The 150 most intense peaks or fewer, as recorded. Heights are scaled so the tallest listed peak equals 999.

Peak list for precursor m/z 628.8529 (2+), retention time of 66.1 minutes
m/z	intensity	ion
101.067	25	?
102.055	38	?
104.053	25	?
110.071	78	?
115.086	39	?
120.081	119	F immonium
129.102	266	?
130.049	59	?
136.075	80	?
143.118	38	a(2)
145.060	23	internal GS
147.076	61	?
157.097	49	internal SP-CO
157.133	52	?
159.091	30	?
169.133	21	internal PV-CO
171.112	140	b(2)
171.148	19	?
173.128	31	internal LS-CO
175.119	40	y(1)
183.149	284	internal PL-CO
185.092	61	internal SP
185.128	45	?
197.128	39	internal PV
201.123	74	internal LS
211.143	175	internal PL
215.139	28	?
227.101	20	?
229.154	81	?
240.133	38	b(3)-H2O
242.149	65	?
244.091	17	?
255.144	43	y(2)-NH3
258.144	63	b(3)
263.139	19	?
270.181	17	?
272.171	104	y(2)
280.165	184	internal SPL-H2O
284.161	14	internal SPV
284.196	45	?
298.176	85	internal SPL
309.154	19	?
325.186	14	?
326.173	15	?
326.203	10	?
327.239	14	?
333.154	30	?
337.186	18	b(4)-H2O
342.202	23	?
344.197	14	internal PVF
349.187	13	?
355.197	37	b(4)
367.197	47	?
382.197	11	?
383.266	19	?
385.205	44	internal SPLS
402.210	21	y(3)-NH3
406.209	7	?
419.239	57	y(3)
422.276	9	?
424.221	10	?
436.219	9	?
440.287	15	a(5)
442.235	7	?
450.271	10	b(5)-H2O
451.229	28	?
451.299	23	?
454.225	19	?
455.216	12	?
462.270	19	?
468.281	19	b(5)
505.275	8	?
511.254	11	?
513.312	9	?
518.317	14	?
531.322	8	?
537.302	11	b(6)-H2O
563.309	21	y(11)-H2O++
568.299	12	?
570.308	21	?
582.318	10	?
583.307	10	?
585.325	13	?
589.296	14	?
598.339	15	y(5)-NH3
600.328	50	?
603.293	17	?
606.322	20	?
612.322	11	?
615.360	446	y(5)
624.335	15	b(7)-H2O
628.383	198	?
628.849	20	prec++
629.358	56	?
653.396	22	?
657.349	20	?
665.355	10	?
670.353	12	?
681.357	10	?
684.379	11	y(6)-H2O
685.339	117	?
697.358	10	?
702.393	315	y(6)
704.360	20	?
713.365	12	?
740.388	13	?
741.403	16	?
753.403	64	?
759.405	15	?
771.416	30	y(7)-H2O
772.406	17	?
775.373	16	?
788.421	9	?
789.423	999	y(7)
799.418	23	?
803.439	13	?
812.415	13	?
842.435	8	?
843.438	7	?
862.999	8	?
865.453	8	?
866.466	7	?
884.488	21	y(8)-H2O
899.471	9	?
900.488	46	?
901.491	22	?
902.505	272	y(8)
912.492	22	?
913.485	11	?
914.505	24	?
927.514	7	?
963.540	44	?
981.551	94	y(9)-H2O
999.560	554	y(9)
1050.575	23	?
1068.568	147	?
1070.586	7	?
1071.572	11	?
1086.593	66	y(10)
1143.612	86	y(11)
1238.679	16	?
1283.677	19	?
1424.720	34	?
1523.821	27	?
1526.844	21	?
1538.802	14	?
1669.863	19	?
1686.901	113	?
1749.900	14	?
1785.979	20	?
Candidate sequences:
1. LGSPLSSPVFPR - 99%
Modifications: none; Precursor error: -1.0 ppm; Measured neutral mass: 1255.691 Da; Order not fixed by the main ion series: P8-V9

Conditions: Sample organism: Mus musculus. No protease step here; the peptides were measured undigested. The instrument in this experiment was Q Exactive.